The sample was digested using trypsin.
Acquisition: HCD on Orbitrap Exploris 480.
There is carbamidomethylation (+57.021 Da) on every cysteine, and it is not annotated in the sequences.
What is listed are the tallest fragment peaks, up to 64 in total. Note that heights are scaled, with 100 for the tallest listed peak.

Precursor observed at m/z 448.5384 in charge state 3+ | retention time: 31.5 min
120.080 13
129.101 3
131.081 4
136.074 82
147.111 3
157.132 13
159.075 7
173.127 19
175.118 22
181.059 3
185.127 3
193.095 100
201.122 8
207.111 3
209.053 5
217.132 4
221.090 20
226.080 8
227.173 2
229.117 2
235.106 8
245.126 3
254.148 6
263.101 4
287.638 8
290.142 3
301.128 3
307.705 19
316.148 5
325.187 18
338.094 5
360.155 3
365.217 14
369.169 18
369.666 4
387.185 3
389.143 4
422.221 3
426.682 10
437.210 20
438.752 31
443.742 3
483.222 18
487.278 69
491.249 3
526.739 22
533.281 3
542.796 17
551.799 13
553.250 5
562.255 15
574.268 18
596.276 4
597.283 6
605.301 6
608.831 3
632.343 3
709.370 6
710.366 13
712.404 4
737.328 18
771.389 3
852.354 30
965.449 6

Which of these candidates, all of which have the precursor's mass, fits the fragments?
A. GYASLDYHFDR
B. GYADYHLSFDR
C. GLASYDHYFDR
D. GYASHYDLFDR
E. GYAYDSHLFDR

The peptide is GYASLDYHFDR (A). Matches among the b and y ions: 14 for A, 6 for B, 7 for C, 8 for D and 6 for E.

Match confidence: secure
Peak annotations: imm. F at 120.080; internal-AS-CO at 131.081; imm. Y at 136.074; internal-AS at 159.075; internal-SL-CO at 173.127; y1 at 175.118; a2 at 193.095; internal-SL at 201.122; internal-YA-CO at 207.111; b2 at 221.090; internal-LD at 229.117; internal-YA at 235.106; internal-FD at 263.101; y4++ at 287.638; y2 at 290.142; internal-YH at 301.128; internal-SLD at 316.148; y5++ at 369.169; internal-ASLD at 387.185; y6++ at 426.682; y3 at 437.210; y7++ at 483.222; y8++ at 526.739; y9-H2O++ at 553.250; y9++ at 562.255; y4 at 574.268; y5 at 737.328; y6 at 852.354; y7 at 965.449